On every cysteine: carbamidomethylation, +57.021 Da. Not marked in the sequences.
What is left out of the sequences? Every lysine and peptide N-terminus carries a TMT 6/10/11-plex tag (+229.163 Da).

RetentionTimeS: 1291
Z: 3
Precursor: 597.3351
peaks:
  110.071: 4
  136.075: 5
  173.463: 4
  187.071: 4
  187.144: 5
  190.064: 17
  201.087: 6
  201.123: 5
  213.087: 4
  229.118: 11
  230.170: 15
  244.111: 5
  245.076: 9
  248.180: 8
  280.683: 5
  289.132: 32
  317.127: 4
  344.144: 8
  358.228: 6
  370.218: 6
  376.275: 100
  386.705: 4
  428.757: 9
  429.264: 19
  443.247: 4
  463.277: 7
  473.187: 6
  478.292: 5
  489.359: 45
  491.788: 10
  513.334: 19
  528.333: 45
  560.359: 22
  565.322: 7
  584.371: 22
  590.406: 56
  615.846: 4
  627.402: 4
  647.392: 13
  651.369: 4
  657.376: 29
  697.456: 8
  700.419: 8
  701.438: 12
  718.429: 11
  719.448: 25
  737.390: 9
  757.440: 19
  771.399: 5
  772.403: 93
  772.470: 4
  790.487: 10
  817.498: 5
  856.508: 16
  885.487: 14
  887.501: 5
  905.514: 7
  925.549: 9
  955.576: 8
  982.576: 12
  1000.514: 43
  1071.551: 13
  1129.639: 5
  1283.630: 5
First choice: QAVEDLDAETIK (confident, 99%)
Chemical formula: C72[13C]8H134N16[15N]2O27; Calculated mass: 1788.9875 Da; Explained intensity: 63%; Bonds covered: 11 of 11; Source protein: BAR domain-containing protein (CTHT_0069000, G0SH76); Residues: 93-104; Protein's organism: Chaetomium thermophilum; Order not fixed by the main ion series: none
Peak annotations: 376.28 -> y1, 489.36 -> y2, 590.41 -> y3, 719.45 -> y4, 790.49 -> y5, 905.51 -> y6, 358.23 -> b1, 429.26 -> b2, 528.33 -> b3, 657.38 -> b4, 772.40 -> b5, 885.49 -> b6, 1000.51 -> b7, 1071.55 -> b8, 701.44 -> y4-H2O, 772.47 -> y5-H2O, 887.50 -> y6-H2O, 1283.63 -> b10-H2O, 187.07 -> internal-DA, 201.09 -> internal-AE, 201.12 -> internal-VE-CO, 229.12 -> internal-VE, 245.08 -> internal-ED, 344.14 -> internal-VED, 473.19 -> internal-EDLD, 230.17 -> intact tag

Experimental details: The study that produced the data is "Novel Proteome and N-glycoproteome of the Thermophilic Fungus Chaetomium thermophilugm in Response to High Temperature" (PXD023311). Taxon: Thermochaetoides thermophila. Sample conditions: strain: CGMCC 3.17990; material: mycelium; medium: CCM medium; time: 3 days growth; temperature: 30, 50 and 55 °C mixed in one TMT set; fraction: 2. Digestion: trypsin. Spectra were acquired by HCD fragmentation; the instrument was Q Exactive Plus.